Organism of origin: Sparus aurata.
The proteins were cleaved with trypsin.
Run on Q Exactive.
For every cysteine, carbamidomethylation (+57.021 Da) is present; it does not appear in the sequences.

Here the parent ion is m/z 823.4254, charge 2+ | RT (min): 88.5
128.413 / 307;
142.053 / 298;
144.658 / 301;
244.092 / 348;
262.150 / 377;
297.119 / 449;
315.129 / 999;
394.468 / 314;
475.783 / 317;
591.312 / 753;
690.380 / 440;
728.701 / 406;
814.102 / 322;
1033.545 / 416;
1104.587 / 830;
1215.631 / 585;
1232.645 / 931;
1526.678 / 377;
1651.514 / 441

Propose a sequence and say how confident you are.
ENAVQATELVSLESR
Confidence in the match: 0.99

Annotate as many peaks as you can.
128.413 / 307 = n/a;
142.053 / 298 = n/a;
144.658 / 301 = n/a;
244.092 / 348 = b2;
262.150 / 377 = y2;
297.119 / 449 = b3-H2O;
315.129 / 999 = b3;
394.468 / 314 = n/a;
475.783 / 317 = n/a;
591.312 / 753 = y5;
690.380 / 440 = y6;
728.701 / 406 = n/a;
814.102 / 322 = n/a;
1033.545 / 416 = y9;
1104.587 / 830 = y10;
1215.631 / 585 = n/a;
1232.645 / 931 = y11;
1526.678 / 377 = n/a;
1651.514 / 441 = n/a

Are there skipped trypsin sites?
Missed sites: 0.

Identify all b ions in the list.
b2 and b3.

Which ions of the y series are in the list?
y2, y5, y6, y9, y10 and y11.